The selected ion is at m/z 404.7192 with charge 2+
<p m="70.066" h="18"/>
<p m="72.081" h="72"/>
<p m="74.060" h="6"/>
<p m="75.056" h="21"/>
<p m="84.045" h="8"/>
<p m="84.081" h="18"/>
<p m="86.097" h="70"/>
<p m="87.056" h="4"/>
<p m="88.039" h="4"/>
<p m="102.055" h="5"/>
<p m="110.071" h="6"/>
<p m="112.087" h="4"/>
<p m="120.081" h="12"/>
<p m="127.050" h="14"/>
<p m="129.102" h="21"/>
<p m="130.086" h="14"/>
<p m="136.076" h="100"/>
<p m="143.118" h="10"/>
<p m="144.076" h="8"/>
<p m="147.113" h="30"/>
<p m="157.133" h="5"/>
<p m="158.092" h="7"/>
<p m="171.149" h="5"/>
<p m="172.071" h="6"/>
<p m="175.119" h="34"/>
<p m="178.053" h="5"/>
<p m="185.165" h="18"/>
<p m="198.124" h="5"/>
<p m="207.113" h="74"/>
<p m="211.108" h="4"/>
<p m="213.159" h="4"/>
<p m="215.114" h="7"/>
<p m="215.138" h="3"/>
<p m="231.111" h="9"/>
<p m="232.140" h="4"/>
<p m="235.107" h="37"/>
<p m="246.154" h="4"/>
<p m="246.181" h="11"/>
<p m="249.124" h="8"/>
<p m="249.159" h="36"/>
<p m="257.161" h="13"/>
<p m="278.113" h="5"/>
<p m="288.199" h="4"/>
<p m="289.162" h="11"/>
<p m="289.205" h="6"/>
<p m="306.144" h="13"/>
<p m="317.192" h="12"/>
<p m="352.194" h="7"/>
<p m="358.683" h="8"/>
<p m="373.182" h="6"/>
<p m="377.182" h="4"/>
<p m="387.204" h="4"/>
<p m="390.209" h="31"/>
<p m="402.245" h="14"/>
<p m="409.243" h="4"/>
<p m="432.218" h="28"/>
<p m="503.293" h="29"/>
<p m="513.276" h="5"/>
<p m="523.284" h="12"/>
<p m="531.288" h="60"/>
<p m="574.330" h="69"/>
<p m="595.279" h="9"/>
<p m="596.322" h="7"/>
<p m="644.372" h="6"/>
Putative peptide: AYALTGGR (0.99)
PTMs: none | Theoretical neutral mass: 807.4239 Da | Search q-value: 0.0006 | Neutral mass: 807.424 Da
Assigned peaks: 74.06 (Imm-T), 86.10 (Imm-L/I), 112.09 (Imm-R-NH3), 136.08 (Imm-Y), 158.09 (y1-NH3), 175.12 (y1), 207.11 (a2), 215.11 (y2-NH3), 215.14 (int LT), 232.14 (y2), 235.11 (b2), 289.16 (y3), 306.14 (b3), 373.18 (y4-NH3), 390.21 (y4), 503.29 (y5), 574.33 (y6)

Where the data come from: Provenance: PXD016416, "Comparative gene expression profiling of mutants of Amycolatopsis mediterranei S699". Taxonomy: Amycolatopsis mediterranei S699. Recorded for this sample: material: cells. Proteins were digested with trypsin. Source instrument: Q Exactive.